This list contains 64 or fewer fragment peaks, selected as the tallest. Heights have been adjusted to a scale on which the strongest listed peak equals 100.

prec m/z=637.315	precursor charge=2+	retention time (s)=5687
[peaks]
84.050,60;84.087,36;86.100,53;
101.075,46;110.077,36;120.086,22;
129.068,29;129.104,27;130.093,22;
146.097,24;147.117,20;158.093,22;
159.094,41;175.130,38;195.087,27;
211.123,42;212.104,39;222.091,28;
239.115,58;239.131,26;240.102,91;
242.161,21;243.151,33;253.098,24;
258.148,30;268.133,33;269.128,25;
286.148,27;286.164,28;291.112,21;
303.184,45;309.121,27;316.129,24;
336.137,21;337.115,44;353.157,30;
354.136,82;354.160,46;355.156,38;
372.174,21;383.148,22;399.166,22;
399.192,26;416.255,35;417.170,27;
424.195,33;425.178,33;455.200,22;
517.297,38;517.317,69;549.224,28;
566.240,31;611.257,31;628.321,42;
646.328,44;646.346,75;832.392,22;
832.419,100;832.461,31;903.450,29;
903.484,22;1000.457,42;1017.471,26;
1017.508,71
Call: QQNAWETIQR
Conf.: confident, 99%
Alternative assignments: none in contention
Formula: C54H84N18O18 | Theoretical neutral mass: 1272.6211 Da | Share of listed intensity explained: 37% | Backbone bonds with an ion: 6 of 9 | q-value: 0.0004
Ions assigned:
m/z 158.093: y1-NH3
m/z 159.094: immonium W
m/z 239.115: b2-H2O
m/z 240.102: b2-NH3
m/z 286.148: y2-NH3
m/z 353.157: b3-H2O
m/z 354.136: b3-NH3
m/z 416.255: y3
m/z 424.195: b4-H2O
m/z 425.178: b4-NH3
m/z 517.317: y4
m/z 611.257: b5-NH3
m/z 628.321: precursor-H2O^2
m/z 646.346: y5
m/z 832.419: y6
m/z 903.484: y7
m/z 1017.508: y8

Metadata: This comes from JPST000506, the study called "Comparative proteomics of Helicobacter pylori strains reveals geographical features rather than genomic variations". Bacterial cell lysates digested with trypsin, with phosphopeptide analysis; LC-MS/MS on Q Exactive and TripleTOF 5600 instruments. Recorded for this sample: organism: Helicobacter pylori. Proteolysis was carried out with trypsin.